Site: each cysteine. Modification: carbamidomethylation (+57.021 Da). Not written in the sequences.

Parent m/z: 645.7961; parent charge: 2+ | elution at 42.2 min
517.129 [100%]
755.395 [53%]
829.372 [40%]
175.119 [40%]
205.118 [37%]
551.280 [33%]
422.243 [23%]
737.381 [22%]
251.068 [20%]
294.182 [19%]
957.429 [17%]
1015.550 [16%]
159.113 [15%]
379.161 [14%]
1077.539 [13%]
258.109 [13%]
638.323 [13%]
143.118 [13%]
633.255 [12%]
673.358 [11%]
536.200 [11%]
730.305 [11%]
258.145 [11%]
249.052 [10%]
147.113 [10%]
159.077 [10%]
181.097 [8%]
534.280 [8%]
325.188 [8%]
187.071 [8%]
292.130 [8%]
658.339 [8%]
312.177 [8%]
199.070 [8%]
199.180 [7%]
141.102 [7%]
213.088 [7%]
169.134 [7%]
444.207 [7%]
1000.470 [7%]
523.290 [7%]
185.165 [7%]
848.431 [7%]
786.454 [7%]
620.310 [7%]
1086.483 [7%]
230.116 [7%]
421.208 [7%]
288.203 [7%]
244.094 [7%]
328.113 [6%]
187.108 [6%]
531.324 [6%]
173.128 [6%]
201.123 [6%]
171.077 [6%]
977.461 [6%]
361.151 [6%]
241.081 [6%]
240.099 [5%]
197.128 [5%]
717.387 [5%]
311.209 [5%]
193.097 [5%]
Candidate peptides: {"ADGYEPPVQESV": 0.99}
Chemical formula: C56H83N13O22
Monoisotopic mass: 1289.5776 Da
Error: +0.1 ppm
Share of listed intensity explained: 40%
Bond coverage: 8 of 11
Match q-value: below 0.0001
Taxon: Homo sapiens
Order not shown by the fragments: A1-D2, Y4-E5, S11-V12
Fragment assignments: a2 at 159.08 | b2 at 187.07 | y2-H2O at 187.11 | y2 at 205.12 | b3 at 244.09 | int. PPV at 294.18 | int. PVQ at 325.19 | int. PPVQ at 422.24 | y4-H2O at 444.21 | b5 at 536.20 | int. PPVQE at 551.28 | b6 at 633.26 | y6 at 658.34 | b7 at 730.31 | y7-H2O at 737.38 | y7 at 755.40 | b8 at 829.37 | b9 at 957.43 | b10 at 1086.48

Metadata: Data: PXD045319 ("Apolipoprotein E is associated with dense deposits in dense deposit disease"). Taxon: Homo sapiens. Sample conditions: material: laser-microdissected glomeruli (FFPE kidney biopsy); clinical group: C3 glomerulonephritis. Peptides were produced with trypsin as the protease.